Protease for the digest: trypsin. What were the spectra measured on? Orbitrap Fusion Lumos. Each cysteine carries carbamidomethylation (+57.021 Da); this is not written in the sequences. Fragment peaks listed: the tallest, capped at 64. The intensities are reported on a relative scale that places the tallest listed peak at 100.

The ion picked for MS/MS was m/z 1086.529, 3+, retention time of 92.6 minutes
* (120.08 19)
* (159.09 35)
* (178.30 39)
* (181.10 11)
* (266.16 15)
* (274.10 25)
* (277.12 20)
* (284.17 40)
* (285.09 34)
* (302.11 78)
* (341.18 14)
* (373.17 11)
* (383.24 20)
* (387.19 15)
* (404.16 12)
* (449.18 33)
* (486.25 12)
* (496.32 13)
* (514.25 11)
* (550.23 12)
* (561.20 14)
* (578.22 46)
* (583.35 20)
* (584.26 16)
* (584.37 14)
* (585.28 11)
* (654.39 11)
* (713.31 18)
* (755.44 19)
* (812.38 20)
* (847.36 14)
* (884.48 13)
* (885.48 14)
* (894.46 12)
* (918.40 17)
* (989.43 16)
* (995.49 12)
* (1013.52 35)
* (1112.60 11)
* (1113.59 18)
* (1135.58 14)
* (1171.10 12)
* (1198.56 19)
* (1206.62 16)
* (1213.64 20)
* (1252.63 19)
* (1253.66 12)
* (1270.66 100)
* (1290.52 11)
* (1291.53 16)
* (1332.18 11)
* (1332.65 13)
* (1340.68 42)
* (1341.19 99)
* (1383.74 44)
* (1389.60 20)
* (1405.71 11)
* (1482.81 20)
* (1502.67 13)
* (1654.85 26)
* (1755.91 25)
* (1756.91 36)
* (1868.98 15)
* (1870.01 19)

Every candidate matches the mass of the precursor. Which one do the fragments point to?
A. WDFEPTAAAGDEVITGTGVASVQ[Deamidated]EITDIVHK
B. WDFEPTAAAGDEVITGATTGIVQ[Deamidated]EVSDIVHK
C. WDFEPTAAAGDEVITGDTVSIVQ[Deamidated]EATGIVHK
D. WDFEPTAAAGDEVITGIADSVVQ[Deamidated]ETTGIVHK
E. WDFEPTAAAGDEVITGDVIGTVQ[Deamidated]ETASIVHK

E, sequence WDFEPTAAAGDEVITGDVIGTVQ[Deamidated]ETASIVHK. A count of matched b and y ions gives 16 for A, 16 for B, 18 for C, 21 for D and 26 for E.

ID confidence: 0.99
Fragment assignments: imm. F = 120.08 | imm. W = 159.09 | y2-H2O = 266.16 | int. TGD = 274.10 | int. FE = 277.12 | y2 = 284.17 | b2 = 302.11 | int. PTAA = 341.18 | y3 = 383.24 | int. ITGD = 387.19 | b3 = 449.18 | y4 = 496.32 | a4 = 550.23 | b4 = 578.22 | y5 = 583.35 | y6 = 654.39 | y7 = 755.44 | b7 = 847.36 | y8 = 884.48 | y8+i = 885.48 | b8 = 918.40 | b9 = 989.43 | y9 = 1013.52 | y10 = 1112.60 | y11 = 1213.64 | y12 = 1270.66 | b12 = 1290.52 | b12+i = 1291.53 | y27-NH3²⁺ = 1332.18 | y27²⁺ = 1340.68 | y27²⁺+i = 1341.19 | y13 = 1383.74 | b13 = 1389.60 | y14 = 1482.81 | b14 = 1502.67 | y16 = 1654.85 | y17 = 1755.91 | y17+i = 1756.91 | y18 = 1868.98